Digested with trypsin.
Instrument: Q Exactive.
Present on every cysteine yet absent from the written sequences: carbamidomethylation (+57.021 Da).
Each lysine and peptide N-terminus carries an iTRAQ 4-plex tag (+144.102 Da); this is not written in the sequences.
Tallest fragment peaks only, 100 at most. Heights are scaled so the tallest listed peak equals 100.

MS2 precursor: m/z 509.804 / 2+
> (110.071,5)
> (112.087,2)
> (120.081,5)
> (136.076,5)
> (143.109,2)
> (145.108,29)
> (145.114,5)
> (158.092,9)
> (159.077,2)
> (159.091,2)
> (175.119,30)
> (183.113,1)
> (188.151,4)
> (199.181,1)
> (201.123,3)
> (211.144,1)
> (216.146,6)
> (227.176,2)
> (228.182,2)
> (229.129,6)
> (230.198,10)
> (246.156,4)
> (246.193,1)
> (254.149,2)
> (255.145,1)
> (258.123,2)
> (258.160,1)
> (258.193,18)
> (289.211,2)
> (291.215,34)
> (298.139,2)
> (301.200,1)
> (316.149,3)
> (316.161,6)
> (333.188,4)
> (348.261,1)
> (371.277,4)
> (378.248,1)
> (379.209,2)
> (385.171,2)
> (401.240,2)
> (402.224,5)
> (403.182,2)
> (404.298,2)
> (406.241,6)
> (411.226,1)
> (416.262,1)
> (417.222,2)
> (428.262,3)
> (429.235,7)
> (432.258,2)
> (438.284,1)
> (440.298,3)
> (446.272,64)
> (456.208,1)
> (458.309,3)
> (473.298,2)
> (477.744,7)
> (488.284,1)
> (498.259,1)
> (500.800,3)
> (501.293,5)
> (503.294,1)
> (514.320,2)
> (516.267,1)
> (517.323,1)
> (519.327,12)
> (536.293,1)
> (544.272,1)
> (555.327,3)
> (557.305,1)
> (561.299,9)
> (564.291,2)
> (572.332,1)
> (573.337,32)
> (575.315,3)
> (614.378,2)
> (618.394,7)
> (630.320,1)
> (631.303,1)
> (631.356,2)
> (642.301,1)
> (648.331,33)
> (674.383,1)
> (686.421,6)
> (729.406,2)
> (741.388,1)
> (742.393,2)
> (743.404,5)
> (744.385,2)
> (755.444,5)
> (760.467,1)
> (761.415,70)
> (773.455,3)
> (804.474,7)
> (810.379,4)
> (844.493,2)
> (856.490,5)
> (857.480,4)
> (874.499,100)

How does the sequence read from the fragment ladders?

From precursor m/z 509.804 and charge 2+, the neutral mass comes to 1017.593 Da.

y series | from C-terminus | start H2O + H+ (19.018):
y1 175.119: +156.101 = R
y2 246.156: +71.037 = A
y3 333.188: +87.032 = S
y4 446.272: +113.084 = L/I
y5 561.299: +115.027 = D
y6 648.331: +87.032 = S
y7 761.415: +113.084 = L/I
End of the y ladder to MH+: 257.19 = L/I with the terminal +144.10

Take a proton (1.007) as the start and read the b series from the N-terminus:
b1 258.193: +257.186 = L/I with the terminal +144.10
b2 371.277: +113.084 = L/I
b3 458.309: +87.032 = S
b4 573.337: +115.028 = D
b5 686.421: +113.084 = L/I
b6 773.455: +87.034 = S
b7 844.493: +71.038 = A
Taking water and the last b ion from MH+ leaves 156.10 = R

It matches LLSDISAR, which is 1017.594 Da by calculation. Caveat: nothing in these steps tells L from I.

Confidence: 99%
Fragment matches:
112.09 R-NH3 immonium
145.11 whole tag
158.09 y1-NH3+
159.08 internal SA
175.12 y1+
183.11 internal LS-H2O
201.12 internal LS
229.13 y2-NH3+
230.20 a1+
246.16 y2+
258.19 b1+
298.14 internal LSD-H2O
316.15 internal LSD
316.16 y3-NH3+
333.19 y3+
371.28 b2+
403.18 internal SDIS
428.26 y4-H2O+
429.24 internal LSDI
440.30 b3-H2O+
446.27 y4+
458.31 b3+
500.80 precursor-H2O++
501.29 precursor-NH3++
544.27 y5-NH3+
555.33 b4-H2O+
561.30 y5+
573.34 b4+
630.32 y6-H2O+
631.30 y6-NH3+
648.33 y6+
686.42 b5+
743.40 y7-H2O+
744.39 y7-NH3+
755.44 b6-H2O+
761.42 y7+
773.46 b6+
844.49 b7+